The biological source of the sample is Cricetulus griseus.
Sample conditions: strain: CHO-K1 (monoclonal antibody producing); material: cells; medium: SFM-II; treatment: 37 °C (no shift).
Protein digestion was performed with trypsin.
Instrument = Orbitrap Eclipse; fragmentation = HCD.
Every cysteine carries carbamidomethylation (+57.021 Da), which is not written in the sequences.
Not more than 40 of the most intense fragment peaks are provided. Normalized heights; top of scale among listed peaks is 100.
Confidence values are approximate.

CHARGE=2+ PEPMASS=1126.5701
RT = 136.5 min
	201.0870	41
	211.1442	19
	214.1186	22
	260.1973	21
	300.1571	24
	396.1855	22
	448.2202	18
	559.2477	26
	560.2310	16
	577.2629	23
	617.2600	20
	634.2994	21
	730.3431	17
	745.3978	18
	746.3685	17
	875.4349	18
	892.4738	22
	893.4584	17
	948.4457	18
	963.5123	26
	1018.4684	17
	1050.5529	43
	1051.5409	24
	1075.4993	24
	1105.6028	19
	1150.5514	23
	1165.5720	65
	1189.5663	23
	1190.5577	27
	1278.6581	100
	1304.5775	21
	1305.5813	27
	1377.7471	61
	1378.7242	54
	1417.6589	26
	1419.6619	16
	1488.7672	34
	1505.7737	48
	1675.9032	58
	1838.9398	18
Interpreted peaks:
mz,ion
201.0870,b2
214.1186,VN internal
260.1973,y2
300.1571,b3
396.1855,b4-H2O
448.2202,AVNY internal
559.2477,b5-H2O
560.2310,b5-NH3
577.2629,b5
617.2600,b6-NH3
730.3431,b7-NH3
745.3978,y6
875.4349,b8
892.4738,y7
963.5123,y8
1050.5529,y9
1165.5720,y10
1278.6581,y11
1377.7471,y12
1488.7672,y13-NH3
1505.7737,y13
1675.9032,y15
1838.9398,y16
Possible sequences:
  EAVNYGLQVLDSAFEQLDIK, confident
Modifications: none
Precursor mass error: -5.1 ppm
Backbone bonds with an ion: 13 of 19
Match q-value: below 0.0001
Source protein: WASH complex subunit 2 (Washc2, Q91Y25)
Taxon: Cricetulus griseus
Measured neutral mass: 2251.126 Da
Residues whose order the peaks leave open: E1-A2, G6-L7, E15-D18, I19-K20